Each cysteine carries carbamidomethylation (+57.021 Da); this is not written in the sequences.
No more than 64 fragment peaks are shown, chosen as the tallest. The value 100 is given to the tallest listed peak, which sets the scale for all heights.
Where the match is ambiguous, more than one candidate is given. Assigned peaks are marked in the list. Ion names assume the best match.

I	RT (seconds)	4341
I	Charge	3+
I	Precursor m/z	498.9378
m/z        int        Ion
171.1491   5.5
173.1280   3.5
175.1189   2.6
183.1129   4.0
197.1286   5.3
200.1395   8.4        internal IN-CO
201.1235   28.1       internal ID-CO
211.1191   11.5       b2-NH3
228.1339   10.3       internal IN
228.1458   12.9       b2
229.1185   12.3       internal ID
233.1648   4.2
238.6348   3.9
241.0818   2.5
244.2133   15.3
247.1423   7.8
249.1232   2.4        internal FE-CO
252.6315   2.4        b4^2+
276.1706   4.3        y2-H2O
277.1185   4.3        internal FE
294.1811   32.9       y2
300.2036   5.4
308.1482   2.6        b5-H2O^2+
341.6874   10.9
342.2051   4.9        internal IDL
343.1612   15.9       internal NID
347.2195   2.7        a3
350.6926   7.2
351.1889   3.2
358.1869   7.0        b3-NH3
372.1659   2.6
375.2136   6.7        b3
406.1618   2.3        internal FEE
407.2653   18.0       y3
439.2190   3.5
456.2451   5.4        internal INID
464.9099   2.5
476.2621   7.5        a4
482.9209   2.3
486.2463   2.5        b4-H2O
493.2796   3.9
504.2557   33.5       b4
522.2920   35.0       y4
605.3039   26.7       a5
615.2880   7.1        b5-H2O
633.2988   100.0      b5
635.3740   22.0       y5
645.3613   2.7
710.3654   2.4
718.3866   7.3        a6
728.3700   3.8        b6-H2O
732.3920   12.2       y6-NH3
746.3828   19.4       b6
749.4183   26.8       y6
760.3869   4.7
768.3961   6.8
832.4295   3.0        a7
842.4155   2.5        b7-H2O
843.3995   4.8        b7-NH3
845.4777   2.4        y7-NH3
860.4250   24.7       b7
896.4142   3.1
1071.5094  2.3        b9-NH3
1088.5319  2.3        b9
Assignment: ARFEEINIDLFK
Reliability: 50%
Not ruled out: ARFEELNIDLFK [50%]
Measured neutral mass: 1493.792 Da

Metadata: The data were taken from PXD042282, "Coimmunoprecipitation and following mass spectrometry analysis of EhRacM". Species sampled: Entamoeba histolytica HM-1:IMSS. DSP crosslinking, anti-HA agarose immunoprecipitation, HA-peptide elution; SP3 cleanup, reduction/alkylation, on-bead trypsin digestion; nanoLC C18 reverse-phase, Orbitrap Fusion Lumos DDA with HCD; Mascot/Scaffold search. Sample conditions: strain: HM-1:IMSS; material: trophozoites; genotype: empty vector (pEhEx-HA mock); treatment: DSP crosslinking; medium: BIS medium; extract: anti-HA co-immunoprecipitation eluate. Protein digestion was performed with trypsin. Instrument used: Orbitrap Fusion Lumos.